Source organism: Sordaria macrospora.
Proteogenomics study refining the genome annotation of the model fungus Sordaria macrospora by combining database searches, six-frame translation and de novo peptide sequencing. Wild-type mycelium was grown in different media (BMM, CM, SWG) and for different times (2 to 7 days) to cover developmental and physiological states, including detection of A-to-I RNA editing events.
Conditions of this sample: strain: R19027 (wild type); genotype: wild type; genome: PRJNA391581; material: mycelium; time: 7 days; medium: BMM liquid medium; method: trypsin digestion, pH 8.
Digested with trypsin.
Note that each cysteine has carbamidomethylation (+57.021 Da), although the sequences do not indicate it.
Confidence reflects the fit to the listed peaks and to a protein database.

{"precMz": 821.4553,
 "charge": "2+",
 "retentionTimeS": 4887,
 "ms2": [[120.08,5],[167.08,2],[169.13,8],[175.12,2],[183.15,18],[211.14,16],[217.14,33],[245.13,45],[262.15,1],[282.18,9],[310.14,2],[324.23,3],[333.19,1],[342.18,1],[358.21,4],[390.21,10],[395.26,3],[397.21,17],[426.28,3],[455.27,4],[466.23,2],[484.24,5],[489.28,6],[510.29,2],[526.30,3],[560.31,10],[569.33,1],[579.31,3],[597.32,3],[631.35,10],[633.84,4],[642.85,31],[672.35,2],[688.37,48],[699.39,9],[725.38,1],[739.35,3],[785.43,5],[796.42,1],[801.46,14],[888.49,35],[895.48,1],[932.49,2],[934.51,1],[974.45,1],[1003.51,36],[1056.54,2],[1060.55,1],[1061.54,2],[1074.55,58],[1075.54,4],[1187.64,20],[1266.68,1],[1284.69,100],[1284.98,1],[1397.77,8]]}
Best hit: IMLPLADSLGAAVGASR - near certain, 99%
Mods: none
Molecular formula: C71H124N20O22S
Theoretical neutral mass: 1640.8920 Da
Intensity explained: 91%
Bonds covered: 15 of 16
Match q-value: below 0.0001
Neutral mass: 1640.896 Da
Annotated peaks: y1 (175.12), internal LP-28 (183.15), internal LP (211.14), a2 (217.14), b2 (245.13), y2 (262.15), internal PLA (282.18), internal LPL (324.23), y3 (333.19), internal MLP (342.18), b3 (358.21), y4 (390.21), internal LPLA (395.26), internal PLAD (397.21), b4 (455.27), internal PLADS (484.24), y5 (489.28), y6 (560.31), internal PLADSL (597.32), y7 (631.35), y14-18^2+ (633.84), y14^2+ (642.85), y8 (688.37), y15^2+ (699.39), y9 (801.46), y10 (888.49), y11 (1003.51), y12-18 (1056.54), y12 (1074.55), y13 (1187.64), y14-18 (1266.68), y14 (1284.69), y15 (1397.77)